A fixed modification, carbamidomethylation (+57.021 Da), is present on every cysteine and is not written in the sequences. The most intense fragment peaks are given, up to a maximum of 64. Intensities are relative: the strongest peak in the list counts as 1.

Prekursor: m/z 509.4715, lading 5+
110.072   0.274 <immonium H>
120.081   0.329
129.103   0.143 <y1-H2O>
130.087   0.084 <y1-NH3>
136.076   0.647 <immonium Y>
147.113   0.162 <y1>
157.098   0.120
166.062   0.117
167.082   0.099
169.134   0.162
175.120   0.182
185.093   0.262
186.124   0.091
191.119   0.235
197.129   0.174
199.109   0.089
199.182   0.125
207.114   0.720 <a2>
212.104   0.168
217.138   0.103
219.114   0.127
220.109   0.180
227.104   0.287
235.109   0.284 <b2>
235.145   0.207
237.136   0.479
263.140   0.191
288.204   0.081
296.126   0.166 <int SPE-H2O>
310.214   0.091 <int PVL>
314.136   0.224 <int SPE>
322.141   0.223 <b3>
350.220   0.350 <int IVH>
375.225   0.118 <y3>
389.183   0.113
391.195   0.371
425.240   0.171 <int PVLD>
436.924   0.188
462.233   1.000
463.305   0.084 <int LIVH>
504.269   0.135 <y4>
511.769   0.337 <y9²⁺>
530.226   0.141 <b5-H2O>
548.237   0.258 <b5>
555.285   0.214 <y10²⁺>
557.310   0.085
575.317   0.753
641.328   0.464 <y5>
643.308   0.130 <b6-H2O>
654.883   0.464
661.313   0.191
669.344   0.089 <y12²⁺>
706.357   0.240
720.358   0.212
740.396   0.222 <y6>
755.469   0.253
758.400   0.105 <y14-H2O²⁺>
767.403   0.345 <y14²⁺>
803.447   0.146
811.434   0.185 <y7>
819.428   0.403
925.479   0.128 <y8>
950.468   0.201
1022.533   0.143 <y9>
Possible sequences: {"AYSPELIVHPVLDSPNAVHEVEK": "99%"}
Modified residues: none; Molecular formula: C115H179N29O36; Theoretical neutral mass: 2542.3068 Da; Precursor mass error: +5.6 ppm; Explained intensity: 44%; Backbone bonds with an ion: 14 of 22; Observed mass: 2542.321 Da; Order taken from the database: A1-Y2, P4-E5, L6-H9, P10-V11, L12-D13, V21-E22

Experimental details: Organism(s): Homo sapiens. The proteins were cleaved with trypsin. Peptide fragmentation: HCD.